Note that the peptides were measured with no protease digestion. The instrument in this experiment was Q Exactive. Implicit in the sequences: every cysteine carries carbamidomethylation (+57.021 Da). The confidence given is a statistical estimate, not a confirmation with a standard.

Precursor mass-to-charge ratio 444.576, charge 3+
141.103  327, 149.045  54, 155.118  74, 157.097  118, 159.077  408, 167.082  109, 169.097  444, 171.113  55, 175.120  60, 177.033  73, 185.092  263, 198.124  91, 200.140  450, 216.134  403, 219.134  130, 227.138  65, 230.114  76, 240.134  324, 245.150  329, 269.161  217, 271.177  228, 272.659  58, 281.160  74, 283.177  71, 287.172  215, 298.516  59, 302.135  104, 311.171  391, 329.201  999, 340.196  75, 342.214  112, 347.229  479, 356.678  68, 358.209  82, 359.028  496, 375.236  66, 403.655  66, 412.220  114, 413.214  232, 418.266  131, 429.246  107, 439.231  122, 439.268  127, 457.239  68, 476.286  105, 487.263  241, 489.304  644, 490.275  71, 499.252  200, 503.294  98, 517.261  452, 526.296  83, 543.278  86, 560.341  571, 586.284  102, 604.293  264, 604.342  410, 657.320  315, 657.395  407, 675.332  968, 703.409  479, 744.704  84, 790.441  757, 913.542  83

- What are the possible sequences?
    SASKTEAPAAAKSL - 98%

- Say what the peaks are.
  159.077: b2; 219.134: y2; 240.134: internal APA; 269.161: internal ASK-H2O; 271.177: internal AAK; 287.172: internal ASK; 302.135: internal TEA; 311.171: internal APAA; 329.201: y7^2+; 342.214: internal AAAK; 347.229: y3; 358.209: internal AAKS; 418.266: y4; 439.268: internal PAAAK; 457.239: b5-H2O; 489.304: y5; 526.296: internal PAAAKS; 560.341: y6; 586.284: b6-H2O; 604.293: b6; 657.320: b7-H2O; 657.395: y7; 675.332: b7